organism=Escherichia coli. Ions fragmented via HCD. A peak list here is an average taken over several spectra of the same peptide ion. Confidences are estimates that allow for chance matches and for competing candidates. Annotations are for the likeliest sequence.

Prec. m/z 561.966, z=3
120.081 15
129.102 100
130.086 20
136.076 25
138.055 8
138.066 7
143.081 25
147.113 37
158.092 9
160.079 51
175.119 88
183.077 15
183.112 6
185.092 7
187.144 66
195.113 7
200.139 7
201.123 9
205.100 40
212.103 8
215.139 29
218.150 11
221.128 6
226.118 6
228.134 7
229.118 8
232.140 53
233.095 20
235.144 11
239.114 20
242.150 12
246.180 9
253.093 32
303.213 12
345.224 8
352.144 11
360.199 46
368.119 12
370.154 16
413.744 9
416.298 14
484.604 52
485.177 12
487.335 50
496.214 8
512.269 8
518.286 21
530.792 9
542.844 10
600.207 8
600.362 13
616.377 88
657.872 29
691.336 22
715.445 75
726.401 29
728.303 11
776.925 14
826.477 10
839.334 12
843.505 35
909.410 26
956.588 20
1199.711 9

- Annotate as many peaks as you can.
    158.092 y1-NH3
  175.119 y1
  200.139 y3-NH3++
  201.123 VE-CO internal
  205.100 a2
  228.134 QV internal
  229.118 VE internal
  233.095 b2
  239.114 TH internal
  242.150 LQ internal
  253.093 HD internal
  303.213 y2
  352.144 b3-H2O
  368.119 HDN[Deamidated] internal
  370.154 b3
  413.744 y7-NH3++
  416.298 y3
  484.604 y12+++
  485.177 b4
  487.335 y4
  496.214 HDN[Deamidated]K internal
  518.286 y13+++
  542.844 y9++
  600.207 b5
  600.362 y10++
  616.377 y5
  657.872 y11++
  691.336 b12++
  715.445 y6
  726.401 y12++
  728.303 b6
  776.925 y13++
  826.477 y7-NH3
  843.505 y7
  956.588 y8
  1199.711 y10

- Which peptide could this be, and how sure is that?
  MTHDN[Deamidated]KLQVEAIKR (0.99)